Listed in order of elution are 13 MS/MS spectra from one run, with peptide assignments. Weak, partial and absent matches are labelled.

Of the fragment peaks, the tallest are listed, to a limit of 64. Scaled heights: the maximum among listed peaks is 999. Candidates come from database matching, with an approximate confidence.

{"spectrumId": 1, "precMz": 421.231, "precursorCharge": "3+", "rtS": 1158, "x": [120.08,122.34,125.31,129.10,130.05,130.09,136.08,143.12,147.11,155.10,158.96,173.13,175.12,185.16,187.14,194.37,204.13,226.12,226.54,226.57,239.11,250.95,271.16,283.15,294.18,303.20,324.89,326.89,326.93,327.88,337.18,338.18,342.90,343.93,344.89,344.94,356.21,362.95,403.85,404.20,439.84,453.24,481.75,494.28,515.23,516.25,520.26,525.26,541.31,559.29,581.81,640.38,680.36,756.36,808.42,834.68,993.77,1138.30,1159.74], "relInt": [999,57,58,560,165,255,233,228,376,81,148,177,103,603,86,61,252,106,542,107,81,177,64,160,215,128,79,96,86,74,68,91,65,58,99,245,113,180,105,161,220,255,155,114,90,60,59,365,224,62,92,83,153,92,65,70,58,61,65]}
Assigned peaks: 120.08 is F immonium, 129.10 is y1-H2O, 130.09 is y1-NH3, 147.11 is y1, 185.16 is a2, 294.18 is y2, 453.24 is y7(2+), 481.75 is y8(2+), 525.26 is y9(2+), 581.81 is y10(2+), 680.36 is y5, 808.42 is y6
Likeliest peptide: VISGPQKEEFK
Posterior probability: 99%
Close rivals: nothing close
Monoisotopic mass: 1260.6714 Da; Backbone bonds with an ion: 8 of 10; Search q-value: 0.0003

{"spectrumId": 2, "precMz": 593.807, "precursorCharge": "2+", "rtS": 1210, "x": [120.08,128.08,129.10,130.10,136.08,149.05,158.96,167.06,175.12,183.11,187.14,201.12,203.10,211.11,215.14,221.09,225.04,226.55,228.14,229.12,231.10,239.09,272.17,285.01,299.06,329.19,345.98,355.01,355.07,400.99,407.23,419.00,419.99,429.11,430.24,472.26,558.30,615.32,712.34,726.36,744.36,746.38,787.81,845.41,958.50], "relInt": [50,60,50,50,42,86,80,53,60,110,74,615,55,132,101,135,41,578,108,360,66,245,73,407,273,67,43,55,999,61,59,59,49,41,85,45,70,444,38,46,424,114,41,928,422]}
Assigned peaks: 175.12 is y1, 187.14 is IT-CO internal, 201.12 is a2, 203.10 is TE-CO internal, 211.11 is b2-H2O, 215.14 is IT internal, 229.12 is b2, 231.10 is TE internal, 272.17 is y2, 329.19 is y3, 430.24 is y4, 558.30 is y5, 615.32 is y6, 726.36 is y7-H2O, 744.36 is y7, 845.41 is y8, 958.50 is y9
Likeliest peptide: EVITEGQTGPR
Posterior probability: 99%
Close rivals: nothing close
Monoisotopic mass: 1185.5990 Da; Backbone bonds with an ion: 9 of 10; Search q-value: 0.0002

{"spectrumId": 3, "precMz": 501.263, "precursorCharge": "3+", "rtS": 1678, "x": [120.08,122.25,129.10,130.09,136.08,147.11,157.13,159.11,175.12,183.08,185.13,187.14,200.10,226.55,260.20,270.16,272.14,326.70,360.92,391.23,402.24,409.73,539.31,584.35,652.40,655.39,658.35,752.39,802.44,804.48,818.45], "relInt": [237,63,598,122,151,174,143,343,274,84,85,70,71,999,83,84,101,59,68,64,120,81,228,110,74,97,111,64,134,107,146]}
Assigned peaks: 120.08 is F immonium, 159.11 is a2, 175.12 is y1, 270.16 is y4(2+), 326.70 is y5(2+), 402.24 is y3, 539.31 is y4, 652.40 is y5, 658.35 is y11(2+)
Likeliest peptide: SVKEDGSFIHNLR
Posterior probability: 90%
Close rivals: nothing close
Monoisotopic mass: 1500.7685 Da; Backbone bonds with an ion: 5 of 12; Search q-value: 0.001

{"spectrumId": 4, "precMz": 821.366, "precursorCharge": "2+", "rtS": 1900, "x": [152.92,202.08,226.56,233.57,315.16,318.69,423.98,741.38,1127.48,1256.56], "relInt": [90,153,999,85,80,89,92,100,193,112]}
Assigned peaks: 202.08 is b3, 315.16 is b4, 1127.48 is y11
Likeliest peptide: SGGLAEGYSDADATAEK
Posterior probability: 60%
Close rivals: nothing close

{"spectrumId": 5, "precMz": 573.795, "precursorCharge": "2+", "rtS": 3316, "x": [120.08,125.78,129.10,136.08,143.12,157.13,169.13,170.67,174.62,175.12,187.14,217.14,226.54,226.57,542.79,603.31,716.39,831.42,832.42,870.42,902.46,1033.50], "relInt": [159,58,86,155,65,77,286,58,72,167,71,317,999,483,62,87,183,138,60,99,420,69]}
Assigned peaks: 175.12 is y1, 217.14 is a2, 603.31 is y5, 716.39 is y6, 831.42 is y7, 902.46 is y8, 1033.50 is y9
Likeliest peptide: LMADLGIEER
Posterior probability: 99%
Close rivals: nothing close
Monoisotopic mass: 1145.5751 Da; Backbone bonds with an ion: 6 of 9; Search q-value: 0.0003

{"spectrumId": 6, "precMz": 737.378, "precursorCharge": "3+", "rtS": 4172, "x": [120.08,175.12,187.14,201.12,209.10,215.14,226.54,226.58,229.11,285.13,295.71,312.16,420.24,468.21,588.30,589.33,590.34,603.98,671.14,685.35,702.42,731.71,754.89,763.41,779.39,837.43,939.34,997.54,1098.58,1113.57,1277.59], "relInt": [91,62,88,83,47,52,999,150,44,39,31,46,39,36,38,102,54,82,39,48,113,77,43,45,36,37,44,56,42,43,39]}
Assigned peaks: 120.08 is F immonium, 175.12 is y1, 201.12 is a2, 229.11 is b2, 312.16 is b3-H2O, 420.24 is y7(2+), 589.33 is y5, 702.42 is y6, 731.71 is p-NH3(3+), 754.89 is y14-NH3(2+), 763.41 is y14(2+), 997.54 is y9
Likeliest peptide: DLTAHFVSNIDGTHIAETLR
Posterior probability: 90%
Close rivals: nothing close
Monoisotopic mass: 2209.1127 Da; Backbone bonds with an ion: 7 of 19; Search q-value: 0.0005

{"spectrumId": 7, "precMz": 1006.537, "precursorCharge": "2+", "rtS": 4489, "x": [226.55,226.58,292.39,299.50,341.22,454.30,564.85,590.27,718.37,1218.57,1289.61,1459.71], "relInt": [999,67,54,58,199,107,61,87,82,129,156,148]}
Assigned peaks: 341.22 is b3, 454.30 is b4, 590.27 is y5, 1218.57 is y11, 1289.61 is y12, 1459.71 is y14
Likeliest peptide: LINLVGLAGETNVQGEEQK
Posterior probability: 90%
Close rivals: nothing close
Monoisotopic mass: 2011.0586 Da; Backbone bonds with an ion: 6 of 18; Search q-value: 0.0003

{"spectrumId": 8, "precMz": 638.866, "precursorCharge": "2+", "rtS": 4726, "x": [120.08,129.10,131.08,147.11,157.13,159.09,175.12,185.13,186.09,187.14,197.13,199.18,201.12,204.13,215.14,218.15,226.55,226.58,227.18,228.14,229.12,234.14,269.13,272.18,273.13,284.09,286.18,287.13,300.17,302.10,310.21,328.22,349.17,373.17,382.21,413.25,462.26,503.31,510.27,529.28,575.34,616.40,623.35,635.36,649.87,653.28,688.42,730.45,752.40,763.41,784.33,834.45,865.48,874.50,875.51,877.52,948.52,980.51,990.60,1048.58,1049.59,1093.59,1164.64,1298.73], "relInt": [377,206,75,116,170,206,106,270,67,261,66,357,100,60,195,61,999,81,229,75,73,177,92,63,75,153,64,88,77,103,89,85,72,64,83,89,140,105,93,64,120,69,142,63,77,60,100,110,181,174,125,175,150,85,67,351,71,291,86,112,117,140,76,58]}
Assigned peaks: 120.08 is F immonium, 129.10 is y1-H2O, 147.11 is y1, 186.09 is b3, 201.12 is y2-NH3, 218.15 is y2, 269.13 is b4-H2O, 287.13 is b4, 382.21 is b5-H2O, 503.31 is y5, 529.28 is b6-H2O, 616.40 is y6, 730.45 is y7, 877.52 is y8, 990.60 is y9
Likeliest peptide: AGGTLFNLTALAK
Posterior probability: 99%
Close rivals: nothing close
Monoisotopic mass: 1275.7187 Da; Backbone bonds with an ion: 8 of 12; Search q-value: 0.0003
Likely also present: EGDVWIIIDSK [z=2] - 234.14 is y2, 302.10 is b3, 349.17 is y3, 462.26 is y4, 575.34 is y5, 874.50 is y7

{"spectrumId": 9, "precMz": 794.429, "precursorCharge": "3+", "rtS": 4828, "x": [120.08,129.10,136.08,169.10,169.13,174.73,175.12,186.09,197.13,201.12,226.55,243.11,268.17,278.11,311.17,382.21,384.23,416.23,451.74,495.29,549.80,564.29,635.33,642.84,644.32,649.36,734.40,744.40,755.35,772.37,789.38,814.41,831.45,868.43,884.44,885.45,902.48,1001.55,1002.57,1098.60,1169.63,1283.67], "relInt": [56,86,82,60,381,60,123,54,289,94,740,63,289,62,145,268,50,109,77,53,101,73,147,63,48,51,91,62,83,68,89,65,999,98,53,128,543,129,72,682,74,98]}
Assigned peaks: 120.08 is F immonium, 136.08 is Y immonium, 169.10 is AP internal, 169.13 is PV-CO internal, 175.12 is y1, 186.09 is NA internal, 197.13 is PV internal, 243.11 is NQ internal, 268.17 is APV internal, 311.17 is PVN internal, 382.21 is PVNA internal, 384.23 is b4, 416.23 is y7(2+), 451.74 is y8(2+), 549.80 is y10(2+), 564.29 is y4, 635.33 is y5, 734.40 is y6, 772.37 is b7-NH3, 789.38 is b7, 814.41 is y7-NH3, 831.45 is y7, 885.45 is b8-NH3, 902.48 is b8, 1001.55 is y9, 1098.60 is b10, 1169.63 is y11, 1283.67 is b12
Likeliest peptide: LGVNYNQLPVNAPVAPVANFQR
Posterior probability: 99%
Close rivals: nothing close
Monoisotopic mass: 2380.2652 Da; Backbone bonds with an ion: 13 of 21; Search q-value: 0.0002

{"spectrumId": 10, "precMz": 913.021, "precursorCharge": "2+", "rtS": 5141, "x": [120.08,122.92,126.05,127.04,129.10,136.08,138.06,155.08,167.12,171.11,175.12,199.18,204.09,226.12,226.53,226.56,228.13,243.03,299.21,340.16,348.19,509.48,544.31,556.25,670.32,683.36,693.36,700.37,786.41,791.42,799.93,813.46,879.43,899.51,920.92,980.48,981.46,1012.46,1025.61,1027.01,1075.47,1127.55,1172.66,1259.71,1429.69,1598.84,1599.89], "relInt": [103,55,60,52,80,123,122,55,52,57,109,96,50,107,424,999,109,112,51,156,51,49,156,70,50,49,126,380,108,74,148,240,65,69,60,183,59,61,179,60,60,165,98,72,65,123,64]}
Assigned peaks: 120.08 is F immonium, 175.12 is y1, 199.18 is a2, 226.12 is PGA internal, 340.16 is PGAN internal, 683.36 is y6-NH3, 700.37 is y6, 791.42 is y15-NH3(2+), 799.93 is y15(2+), 813.46 is y7, 1025.61 is y9, 1172.66 is y10, 1259.71 is y11, 1598.84 is y15
Likeliest peptide: IIPGANSFLVLPNNISR
Posterior probability: 90%
Close rivals: nothing close
Monoisotopic mass: 1824.0258 Da; Backbone bonds with an ion: 7 of 16; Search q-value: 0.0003

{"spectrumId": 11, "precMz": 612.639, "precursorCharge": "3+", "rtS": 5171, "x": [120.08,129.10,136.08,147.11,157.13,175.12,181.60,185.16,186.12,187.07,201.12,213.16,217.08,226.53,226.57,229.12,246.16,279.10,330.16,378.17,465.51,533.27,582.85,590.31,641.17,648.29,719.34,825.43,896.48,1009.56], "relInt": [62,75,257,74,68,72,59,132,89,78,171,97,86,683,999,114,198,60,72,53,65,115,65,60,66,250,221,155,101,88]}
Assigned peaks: 136.08 is Y immonium, 175.12 is y1, 185.16 is a2, 213.16 is b2, 246.16 is y2, 378.17 is VDY internal, 533.27 is y5, 590.31 is b5, 648.29 is y6, 719.34 is y7
Likeliest peptide: LVVDYVEADIADATDAR
Posterior probability: 90%
Close rivals: nothing close
Monoisotopic mass: 1834.8949 Da; Backbone bonds with an ion: 7 of 16; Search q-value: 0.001

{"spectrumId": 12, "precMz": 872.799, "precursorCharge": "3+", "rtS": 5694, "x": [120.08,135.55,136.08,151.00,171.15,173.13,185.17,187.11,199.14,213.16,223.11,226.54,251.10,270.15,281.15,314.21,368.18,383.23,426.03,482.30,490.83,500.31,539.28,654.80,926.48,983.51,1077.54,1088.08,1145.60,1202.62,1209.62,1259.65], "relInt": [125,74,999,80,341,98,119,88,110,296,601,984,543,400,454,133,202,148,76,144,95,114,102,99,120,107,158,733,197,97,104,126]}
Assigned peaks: 120.08 is F immonium, 171.15 is a2, 199.14 is b2, 539.28 is b5, 926.48 is y15(2+), 1088.08 is y18(2+), 1145.60 is y19(2+), 1209.62 is y20(2+)
Likeliest peptide: VVQDPLIDQEGRTFLFEINNIR
Posterior probability: 60%
Close rivals: nothing close
Likely also present: VLTSVSTTSNSVTVSYV [z=2] - 213.16 is b2, 281.15 is y2, 314.21 is b3, 368.18 is y3, 500.31 is b5, 1077.54 is b11

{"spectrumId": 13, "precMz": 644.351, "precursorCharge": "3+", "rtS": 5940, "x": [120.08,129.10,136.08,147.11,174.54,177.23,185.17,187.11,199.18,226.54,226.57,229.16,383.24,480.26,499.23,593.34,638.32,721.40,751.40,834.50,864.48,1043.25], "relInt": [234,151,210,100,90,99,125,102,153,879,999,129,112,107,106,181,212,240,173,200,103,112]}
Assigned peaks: 136.08 is Y immonium, 187.11 is b2, 480.26 is y4, 593.34 is y5, 721.40 is y6, 834.50 is y7, 864.48 is y15-NH3(2+)
Likeliest peptide: VSPDSWAQLLIQLAYAR
Posterior probability: 90%
Close rivals: nothing close
Monoisotopic mass: 1930.0312 Da; Backbone bonds with an ion: 5 of 16; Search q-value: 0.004

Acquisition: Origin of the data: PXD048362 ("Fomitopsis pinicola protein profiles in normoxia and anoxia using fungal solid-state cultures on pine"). Species sampled: Fomitopsis pinicola. Digestion of the proteins employed trypsin. The instrument was Orbitrap Exploris 480.